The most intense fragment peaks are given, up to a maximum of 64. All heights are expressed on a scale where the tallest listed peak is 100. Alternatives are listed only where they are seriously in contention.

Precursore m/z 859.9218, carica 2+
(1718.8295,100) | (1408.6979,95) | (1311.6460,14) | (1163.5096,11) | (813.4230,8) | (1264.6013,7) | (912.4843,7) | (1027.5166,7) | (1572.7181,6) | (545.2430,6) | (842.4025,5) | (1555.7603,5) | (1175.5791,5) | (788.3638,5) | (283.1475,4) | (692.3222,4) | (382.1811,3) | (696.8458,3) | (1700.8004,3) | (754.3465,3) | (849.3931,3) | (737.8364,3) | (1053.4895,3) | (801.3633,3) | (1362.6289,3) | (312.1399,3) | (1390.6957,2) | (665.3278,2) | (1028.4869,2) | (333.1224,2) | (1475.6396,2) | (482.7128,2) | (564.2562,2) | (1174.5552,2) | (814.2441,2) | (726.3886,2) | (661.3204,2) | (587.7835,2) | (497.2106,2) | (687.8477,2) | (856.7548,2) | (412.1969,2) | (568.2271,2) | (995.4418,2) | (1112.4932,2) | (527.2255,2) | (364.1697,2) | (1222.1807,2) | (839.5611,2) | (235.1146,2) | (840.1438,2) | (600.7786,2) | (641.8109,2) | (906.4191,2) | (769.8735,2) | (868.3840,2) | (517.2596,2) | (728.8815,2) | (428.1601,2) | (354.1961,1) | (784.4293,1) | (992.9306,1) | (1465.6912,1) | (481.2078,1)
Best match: YFPHFDVSHGSAQVK
Probability correct: 99%
Modifications: none
Elemental formula: C80H111N21O22
Theoretical neutral mass: 1717.8213 Da
Error: +4.5 ppm
Bond coverage: 9 of 14
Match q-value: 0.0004
Precursor neutral mass: 1717.829 Da
Peptide ends: one end was not made by the enzyme
Residues whose order the peaks leave open: H9-V14
Fragment annotation: a2 (283.1475) | int(PHFD) (497.2106) | a4 (517.2596) | b4 (545.2430) | b5 (692.3222) | y7 (726.3886) | y14-NH3^2 (769.8735) | y8 (813.4230) | b7 (906.4191) | y9 (912.4843) | y10 (1027.5166) | b9-H2O (1112.4932) | y12 (1311.6460) | y13-H2O (1390.6957) | y13 (1408.6979) | y14 (1555.7603) | b14 (1572.7181) | precursor (1718.8295)

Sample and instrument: organism=Mus musculus. Recorded for this sample: material: sperm from caudal epididymis; time: 8 weeks old; multiplexed genotypes: Tmem232 knockout and wild type. Digested with trypsin. The spectra were recorded on timsTOF Pro. Multiply charged fragments may be listed at their singly charged m/z, since the data were charge-deconvoluted.